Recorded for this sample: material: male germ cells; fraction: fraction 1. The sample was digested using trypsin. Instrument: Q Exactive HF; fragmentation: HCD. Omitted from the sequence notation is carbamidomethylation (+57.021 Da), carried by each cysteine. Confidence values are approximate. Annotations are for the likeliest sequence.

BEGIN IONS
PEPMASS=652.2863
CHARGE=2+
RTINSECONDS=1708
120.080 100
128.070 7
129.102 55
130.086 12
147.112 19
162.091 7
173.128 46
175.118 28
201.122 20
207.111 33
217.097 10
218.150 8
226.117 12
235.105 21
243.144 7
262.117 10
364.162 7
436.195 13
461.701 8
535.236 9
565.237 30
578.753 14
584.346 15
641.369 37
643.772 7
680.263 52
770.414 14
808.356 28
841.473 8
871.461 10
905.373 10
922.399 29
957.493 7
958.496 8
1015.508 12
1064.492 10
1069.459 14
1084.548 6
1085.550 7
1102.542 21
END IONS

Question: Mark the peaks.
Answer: 120.080 (imm(F)), 175.118 (y(1)), 207.111 (a(2)), 217.097 (b(2)-H2O), 235.105 (b(2)), 243.144 (internal-NK), 262.117 (internal-FN), 364.162 (b(3)-H2O), 436.195 (y(3)), 461.701 (y(7)++), 535.236 (y(8)++), 565.237 (y(4)), 578.753 (y(9)++), 643.772 (precursor-NH3++), 680.263 (y(5)), 808.356 (y(6)), 905.373 (y(7)-NH3), 922.399 (y(7)), 1069.459 (y(8))

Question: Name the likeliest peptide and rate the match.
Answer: FSFNKDETCR
Confidence in the match: 99%

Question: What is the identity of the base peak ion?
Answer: m/z 120.080 represents imm(F), namely the immonium ion of phenylalanine.

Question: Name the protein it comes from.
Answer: Transmembrane 9 superfamily member (Tm9sf5, A2AFI6), residues 120 to 129.